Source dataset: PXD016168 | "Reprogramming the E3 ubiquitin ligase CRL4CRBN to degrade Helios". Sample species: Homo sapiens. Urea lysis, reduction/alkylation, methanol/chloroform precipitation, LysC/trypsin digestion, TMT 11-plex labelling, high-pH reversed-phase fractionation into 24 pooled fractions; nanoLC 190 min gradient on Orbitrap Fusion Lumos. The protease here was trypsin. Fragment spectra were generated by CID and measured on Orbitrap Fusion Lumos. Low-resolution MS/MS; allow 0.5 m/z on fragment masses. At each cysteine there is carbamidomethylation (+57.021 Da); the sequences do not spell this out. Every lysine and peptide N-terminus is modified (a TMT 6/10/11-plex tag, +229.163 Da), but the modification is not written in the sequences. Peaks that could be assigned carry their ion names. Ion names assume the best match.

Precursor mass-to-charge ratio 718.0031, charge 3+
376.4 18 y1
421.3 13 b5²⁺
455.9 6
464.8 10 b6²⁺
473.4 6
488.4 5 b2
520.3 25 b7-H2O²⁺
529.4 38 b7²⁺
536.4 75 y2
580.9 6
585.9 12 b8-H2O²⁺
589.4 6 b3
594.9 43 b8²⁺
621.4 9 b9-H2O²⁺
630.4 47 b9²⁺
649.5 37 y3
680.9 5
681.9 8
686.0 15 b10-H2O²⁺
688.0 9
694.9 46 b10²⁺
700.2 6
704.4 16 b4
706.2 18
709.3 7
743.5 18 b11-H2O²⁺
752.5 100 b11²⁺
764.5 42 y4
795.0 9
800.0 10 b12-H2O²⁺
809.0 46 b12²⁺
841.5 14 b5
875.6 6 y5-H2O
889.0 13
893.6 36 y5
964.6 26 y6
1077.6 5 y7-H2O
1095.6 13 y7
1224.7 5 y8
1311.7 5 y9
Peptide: EETN[+0.9840]HSEMAEDLCK, 98%
Mods: deamidation on N4; Chemical formula: C82[13C]8H144N20[15N]2O34S2; Calculated mass: 2150.9866 Da; Bond coverage: 12 of 13; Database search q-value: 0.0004; From protein: DNA-binding protein Ikaros (IKZF1, Q13422); Protein's organism: Homo sapiens; Observed mass: 2150.987 Da